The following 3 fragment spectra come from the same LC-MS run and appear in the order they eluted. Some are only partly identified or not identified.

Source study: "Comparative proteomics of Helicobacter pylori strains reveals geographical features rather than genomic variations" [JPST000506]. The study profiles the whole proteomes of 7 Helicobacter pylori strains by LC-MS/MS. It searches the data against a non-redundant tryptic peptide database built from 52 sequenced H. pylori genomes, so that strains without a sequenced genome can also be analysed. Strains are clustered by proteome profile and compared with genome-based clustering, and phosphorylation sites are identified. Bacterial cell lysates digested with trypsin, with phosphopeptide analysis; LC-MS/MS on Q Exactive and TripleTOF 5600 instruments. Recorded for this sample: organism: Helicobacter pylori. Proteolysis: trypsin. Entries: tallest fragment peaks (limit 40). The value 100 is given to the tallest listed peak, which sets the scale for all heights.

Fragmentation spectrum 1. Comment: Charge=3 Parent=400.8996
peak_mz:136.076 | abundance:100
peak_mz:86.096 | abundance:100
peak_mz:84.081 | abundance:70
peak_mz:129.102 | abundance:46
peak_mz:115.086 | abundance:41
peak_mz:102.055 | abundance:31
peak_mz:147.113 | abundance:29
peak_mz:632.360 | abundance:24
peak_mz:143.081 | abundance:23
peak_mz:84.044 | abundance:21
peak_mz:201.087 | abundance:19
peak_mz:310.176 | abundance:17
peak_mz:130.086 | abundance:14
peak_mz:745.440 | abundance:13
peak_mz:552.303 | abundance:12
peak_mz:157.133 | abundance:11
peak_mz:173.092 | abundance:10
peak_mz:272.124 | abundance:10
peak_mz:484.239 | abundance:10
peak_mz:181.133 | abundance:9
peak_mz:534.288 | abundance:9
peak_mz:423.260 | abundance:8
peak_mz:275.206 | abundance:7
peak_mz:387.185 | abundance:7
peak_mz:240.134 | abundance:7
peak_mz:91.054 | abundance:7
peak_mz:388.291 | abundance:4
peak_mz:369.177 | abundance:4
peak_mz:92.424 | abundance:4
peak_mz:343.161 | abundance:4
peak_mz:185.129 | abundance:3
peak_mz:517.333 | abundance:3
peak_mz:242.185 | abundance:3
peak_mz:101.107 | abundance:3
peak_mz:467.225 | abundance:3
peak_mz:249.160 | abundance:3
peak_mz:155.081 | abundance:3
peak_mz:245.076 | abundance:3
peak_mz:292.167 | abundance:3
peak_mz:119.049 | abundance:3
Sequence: AAEAIIN[Deamidated]ELKK
Certainty: 0.99
Mods: deamidation on N7
Order not shown by the fragments: none
Fragment assignments: y1 (147.113) | y2 (275.206) | y3 (388.291) | y4 (517.333) | y5 (632.360) | y6 (745.440) | b2 (143.081) | b3 (272.124) | b4 (343.161) | y1-H2O (129.102) | y1-NH3 (130.086) | a2 (115.086) | immonium E-H2O (84.044) | immonium K-NH3 (84.081) | immonium L/I (86.096) | immonium K (101.107) | immonium E (102.055)

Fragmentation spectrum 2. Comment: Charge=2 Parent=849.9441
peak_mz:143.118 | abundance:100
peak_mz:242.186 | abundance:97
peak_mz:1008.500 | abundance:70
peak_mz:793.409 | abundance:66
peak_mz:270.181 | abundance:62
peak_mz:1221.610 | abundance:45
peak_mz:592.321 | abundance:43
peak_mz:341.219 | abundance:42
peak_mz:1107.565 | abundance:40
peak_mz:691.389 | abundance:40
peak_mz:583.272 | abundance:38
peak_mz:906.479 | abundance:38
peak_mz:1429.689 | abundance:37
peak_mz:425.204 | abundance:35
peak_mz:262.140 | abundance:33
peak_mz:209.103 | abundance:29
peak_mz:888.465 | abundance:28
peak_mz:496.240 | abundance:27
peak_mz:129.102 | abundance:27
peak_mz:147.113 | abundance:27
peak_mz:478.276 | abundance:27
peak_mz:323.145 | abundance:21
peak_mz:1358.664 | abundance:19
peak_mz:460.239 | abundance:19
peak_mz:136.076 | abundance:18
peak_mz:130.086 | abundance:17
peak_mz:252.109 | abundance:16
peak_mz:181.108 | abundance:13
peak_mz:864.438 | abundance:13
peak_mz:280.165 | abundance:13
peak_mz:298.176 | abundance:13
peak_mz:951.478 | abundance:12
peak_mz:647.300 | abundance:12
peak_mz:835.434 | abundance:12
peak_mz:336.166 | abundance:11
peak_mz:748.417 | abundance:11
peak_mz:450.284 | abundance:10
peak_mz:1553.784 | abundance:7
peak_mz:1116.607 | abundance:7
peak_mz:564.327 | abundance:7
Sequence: [Carbamidomethyl]-IVAHNVGSAPLSAYDK
Certainty: 0.75
Fragment assignments: y1 (147.113) | y2 (262.140) | y3 (425.204) | y4 (496.240) | y5 (583.272) | y7 (793.409) | y8 (864.438) | y9 (951.478) | y10 (1008.500) | y11 (1107.565) | y12 (1221.610) | y13 (1358.664) | b2 (270.181) | b3 (341.219) | b4 (478.276) | b5 (592.321) | b6 (691.389) | b7 (748.417) | b8 (835.434) | b9 (906.479) | b11 (1116.607) | y1-H2O (129.102) | y1-NH3 (130.086) | b9-H2O (888.465) | a1 (143.118) | a2 (242.186) | a4 (450.284) | a5 (564.327) | int(AH-CO) (181.108) | int(AH) (209.103) | int(HN) (252.109) | int(PLS-H2O) (280.165) | int(PLS) (298.176) | int(AHN) (323.145) | int(PLSAYD) (647.300) | immonium Y (136.076)

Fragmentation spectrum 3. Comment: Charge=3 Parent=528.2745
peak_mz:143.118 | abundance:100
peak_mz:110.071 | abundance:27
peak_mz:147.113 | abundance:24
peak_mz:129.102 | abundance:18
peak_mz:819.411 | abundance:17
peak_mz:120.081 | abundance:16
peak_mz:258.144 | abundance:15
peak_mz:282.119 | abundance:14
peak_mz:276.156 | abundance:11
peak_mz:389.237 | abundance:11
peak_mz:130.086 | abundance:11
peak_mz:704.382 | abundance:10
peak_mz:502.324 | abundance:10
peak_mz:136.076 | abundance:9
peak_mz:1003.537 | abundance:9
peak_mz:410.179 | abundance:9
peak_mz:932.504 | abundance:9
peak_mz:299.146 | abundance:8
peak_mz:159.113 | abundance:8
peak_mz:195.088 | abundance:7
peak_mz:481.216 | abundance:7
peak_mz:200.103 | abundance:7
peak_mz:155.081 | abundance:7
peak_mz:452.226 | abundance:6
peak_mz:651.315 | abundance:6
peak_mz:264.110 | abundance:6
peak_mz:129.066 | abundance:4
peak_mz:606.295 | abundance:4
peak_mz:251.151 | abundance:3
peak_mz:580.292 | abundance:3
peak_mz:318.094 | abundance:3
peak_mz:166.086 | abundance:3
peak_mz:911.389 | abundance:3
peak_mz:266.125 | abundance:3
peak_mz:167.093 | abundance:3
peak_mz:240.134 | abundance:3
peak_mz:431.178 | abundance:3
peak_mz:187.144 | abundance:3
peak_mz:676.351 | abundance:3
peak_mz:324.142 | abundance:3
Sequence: [Carbamidomethyl]-ISGHQALDSDILEK
Certainty: 0.60
Alternatives: ISGH[Carbamidomethyl]QALDSDILEK (prob. 0.10)
The fragments leave the site open.
Fragment assignments (best match): y1 (147.113) | y2 (276.156) | y3 (389.237) | y4 (502.324) | y6 (704.382) | y7 (819.411) | y8 (932.504) | y9 (1003.537) | b2 (258.144) | b4 (452.226) | b5 (580.292) | b6 (651.315) | y1-H2O (129.102) | y1-NH3 (130.086) | b2-H2O (240.134) | a1 (143.118) | int(GH-CO) (167.093) | int(GH) (195.088) | int(QA) (200.103) | int(SGH-H2O) (264.110) | int(HQ) (266.125) | int(SGH) (282.119) | int(DSD) (318.094) | int(SGHQ) (410.179) | int(LDSD) (431.178) | immonium H (110.071)